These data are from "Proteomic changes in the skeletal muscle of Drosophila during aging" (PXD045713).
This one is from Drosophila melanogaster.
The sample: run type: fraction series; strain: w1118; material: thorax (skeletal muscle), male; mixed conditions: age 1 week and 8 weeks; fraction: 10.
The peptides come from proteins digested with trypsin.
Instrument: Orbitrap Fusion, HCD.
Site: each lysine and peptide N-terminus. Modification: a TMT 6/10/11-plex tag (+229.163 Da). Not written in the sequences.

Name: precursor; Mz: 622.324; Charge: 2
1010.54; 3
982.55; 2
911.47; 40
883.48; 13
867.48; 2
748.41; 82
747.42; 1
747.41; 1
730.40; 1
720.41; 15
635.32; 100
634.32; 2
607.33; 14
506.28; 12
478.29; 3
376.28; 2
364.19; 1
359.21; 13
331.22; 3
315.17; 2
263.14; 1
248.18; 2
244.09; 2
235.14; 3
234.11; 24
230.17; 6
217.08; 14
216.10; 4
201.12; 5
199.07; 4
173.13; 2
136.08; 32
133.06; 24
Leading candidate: EFEIYVTN
Probability: 99%
Molecular formula: C55[13C]4H87N10[15N]O18
Monoisotopic mass: 1242.6335 Da
Matched intensity: 97%
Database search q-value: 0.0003
Precursor neutral mass: 1242.633 Da
Residues the ladder does not order: none
Explained peaks: 133.06 y1, 136.08 imm(Y), 173.13 internal VT-CO, 201.12 internal VT, 216.10 y2-H2O, 217.08 y2-NH3, 230.17 tag ion, 234.11 y2, 235.14 internal YV-CO, 263.14 internal YV, 315.17 y3-H2O, 331.22 a1, 359.21 b1, 364.19 internal YVT, 478.29 a2, 506.28 b2, 607.33 a3, 635.32 b3, 720.41 a4, 730.40 b4-H2O, 748.41 b4, 883.48 a5, 911.47 b5, 982.55 a6, 1010.54 b6